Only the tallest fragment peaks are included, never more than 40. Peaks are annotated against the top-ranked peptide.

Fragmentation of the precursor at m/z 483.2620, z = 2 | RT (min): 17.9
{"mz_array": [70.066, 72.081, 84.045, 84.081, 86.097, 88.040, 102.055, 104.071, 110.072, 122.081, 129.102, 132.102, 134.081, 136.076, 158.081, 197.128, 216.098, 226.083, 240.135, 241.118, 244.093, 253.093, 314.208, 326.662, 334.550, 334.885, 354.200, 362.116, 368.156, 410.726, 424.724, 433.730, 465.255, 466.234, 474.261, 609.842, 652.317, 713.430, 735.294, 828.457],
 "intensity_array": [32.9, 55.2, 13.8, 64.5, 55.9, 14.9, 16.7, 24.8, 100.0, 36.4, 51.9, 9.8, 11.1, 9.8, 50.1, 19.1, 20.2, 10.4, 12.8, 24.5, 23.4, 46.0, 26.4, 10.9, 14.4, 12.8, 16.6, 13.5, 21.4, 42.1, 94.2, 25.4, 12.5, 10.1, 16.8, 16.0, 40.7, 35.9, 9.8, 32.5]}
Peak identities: 314.208 y3 +PVV, 713.430 y6 +KRD, 828.457 y7 +D, 253.093 b2 +HD, 652.317 b5 +KRD, 326.662 b5++, 424.724 b7++ +PV, 474.261 precursor-H2O++, 197.128 internal PV, 70.066 immonium P, 72.081 immonium V, 84.081 immonium K-NH3, 88.040 immonium D, 110.072 immonium H
Proposed peptide: HDKRDPVV [probable, 90%]
Elemental formula: C41H68N14O13 | Error: +0.4 ppm | Protein's organism: Homo sapiens | Precursor neutral mass: 964.509 Da | Order taken from the database: K3-D5, P6-V7

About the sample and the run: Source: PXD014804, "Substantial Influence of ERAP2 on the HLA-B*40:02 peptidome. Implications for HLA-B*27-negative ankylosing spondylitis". The analysed material came from Homo sapiens. Recorded for this sample: strain: HMy2.C1R transfected with HLA-B*40:02; material: B lymphoblastoid cells; extract: HLA class I-bound peptides (W6/32 immunoaffinity, acid elution). Keep in mind that nobody digested this sample with a protease before measuring it. Instrument: Q Exactive; fragmentation: HCD.